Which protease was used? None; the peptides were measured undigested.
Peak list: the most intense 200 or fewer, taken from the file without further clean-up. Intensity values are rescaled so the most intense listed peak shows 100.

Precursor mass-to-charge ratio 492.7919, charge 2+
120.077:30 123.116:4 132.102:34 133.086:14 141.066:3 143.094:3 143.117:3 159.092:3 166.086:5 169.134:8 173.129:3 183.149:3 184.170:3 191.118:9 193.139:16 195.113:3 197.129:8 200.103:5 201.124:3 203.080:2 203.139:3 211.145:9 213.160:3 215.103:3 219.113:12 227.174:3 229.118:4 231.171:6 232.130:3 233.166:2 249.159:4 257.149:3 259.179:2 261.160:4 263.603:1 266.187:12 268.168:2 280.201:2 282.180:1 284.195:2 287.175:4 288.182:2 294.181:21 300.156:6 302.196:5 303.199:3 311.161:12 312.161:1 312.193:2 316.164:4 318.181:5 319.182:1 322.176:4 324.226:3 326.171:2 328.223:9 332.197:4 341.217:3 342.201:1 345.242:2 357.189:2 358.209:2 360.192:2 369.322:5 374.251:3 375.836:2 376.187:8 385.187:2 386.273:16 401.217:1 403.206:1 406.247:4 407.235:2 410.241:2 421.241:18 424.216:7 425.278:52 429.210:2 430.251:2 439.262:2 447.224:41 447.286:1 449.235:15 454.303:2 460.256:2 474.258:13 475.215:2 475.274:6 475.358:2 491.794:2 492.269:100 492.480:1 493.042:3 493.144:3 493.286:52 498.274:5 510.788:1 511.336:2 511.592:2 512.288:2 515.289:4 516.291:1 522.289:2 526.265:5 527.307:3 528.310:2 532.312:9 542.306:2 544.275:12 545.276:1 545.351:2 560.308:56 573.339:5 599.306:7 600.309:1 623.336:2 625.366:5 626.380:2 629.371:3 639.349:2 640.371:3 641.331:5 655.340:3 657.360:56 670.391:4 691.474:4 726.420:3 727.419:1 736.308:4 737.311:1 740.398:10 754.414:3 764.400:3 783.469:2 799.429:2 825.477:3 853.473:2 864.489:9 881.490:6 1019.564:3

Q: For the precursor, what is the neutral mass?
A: 983.569 Da, i.e. (m/z − 1.00728) × 2.

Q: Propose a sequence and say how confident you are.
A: {"FAIDLPPVI": 0.99}

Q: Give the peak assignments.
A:
y1	132.102
a2	191.118
y2-H2O	213.160
b2	219.113
y2	231.171
internal PPV	294.181
internal AID	300.156
internal DLP	326.171
y3	328.223
b3	332.197
internal IDL	342.201
y4	425.278
b4-H2O	429.210
b4	447.224
a5	532.312
b5	560.308
a6	629.371
b6-H2O	639.349
b6	657.360
a7	726.420
a7 isotope	727.419
b7	754.414